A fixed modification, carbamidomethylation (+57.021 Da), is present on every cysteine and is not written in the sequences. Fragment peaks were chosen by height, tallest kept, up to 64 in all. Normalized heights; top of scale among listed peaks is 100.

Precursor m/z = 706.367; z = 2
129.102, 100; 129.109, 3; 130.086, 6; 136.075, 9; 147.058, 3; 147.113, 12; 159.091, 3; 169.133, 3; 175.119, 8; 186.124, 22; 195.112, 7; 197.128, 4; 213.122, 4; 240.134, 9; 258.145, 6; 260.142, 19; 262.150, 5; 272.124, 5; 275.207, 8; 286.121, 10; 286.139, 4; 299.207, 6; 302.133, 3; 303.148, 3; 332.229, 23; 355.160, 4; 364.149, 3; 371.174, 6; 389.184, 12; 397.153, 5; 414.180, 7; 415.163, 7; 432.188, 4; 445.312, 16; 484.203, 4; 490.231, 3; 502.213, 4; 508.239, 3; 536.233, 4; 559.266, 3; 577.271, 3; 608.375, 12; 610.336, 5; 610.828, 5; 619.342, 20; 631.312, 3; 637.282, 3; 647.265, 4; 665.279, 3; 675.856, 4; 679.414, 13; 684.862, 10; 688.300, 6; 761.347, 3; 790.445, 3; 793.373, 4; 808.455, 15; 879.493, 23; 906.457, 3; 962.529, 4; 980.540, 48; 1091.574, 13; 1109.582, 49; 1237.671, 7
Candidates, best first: {"[+43.0058]-MKETAEAYLGKK": "99%"}
Mods: carbamylation on the N-terminus
Chemical formula: C61H102N16O20S
Theoretical neutral mass: 1410.7177 Da
Matched intensity: 76%
Backbone bonds with an ion: 11 of 11
Order taken from the database: none
Annotated peaks: 129.102 [y1-H2O], 130.086 [y1-NH3], 136.075 [imm. Y], 147.058 [a1], 147.113 [y1], 186.124 [GK internal], 240.134 [KE-H2O internal], 258.145 [KE internal], 272.124 [AEA internal], 275.207 [y2], 286.121 [b2-NH3], 299.207 [LGK internal], 302.133 [ETA internal], 303.148 [b2], 332.229 [y3], 364.149 [EAY internal], 414.180 [b3-H2O], 415.163 [b3-NH3], 432.188 [b3], 445.312 [y4], 608.375 [y5], 610.336 [y11-H2O^2], 610.828 [y11-NH3^2], 619.342 [y11^2], 679.414 [y6], 790.445 [y7-H2O], 808.455 [y7], 879.493 [y8], 962.529 [y9-H2O], 980.540 [y9], 1091.574 [y10-H2O], 1109.582 [y10], 1237.671 [y11]

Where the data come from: Sample origin: Homo sapiens. Sample conditions: clinical group: histologically normal; time: fetal; material: ovary; extract: basic reversed-phase peptide fractionation; method: basic reversed-phase fractionation, LTQ Orbitrap Elite; fraction: 24. The proteins had been digested by trypsin. The method of fragmentation was HCD.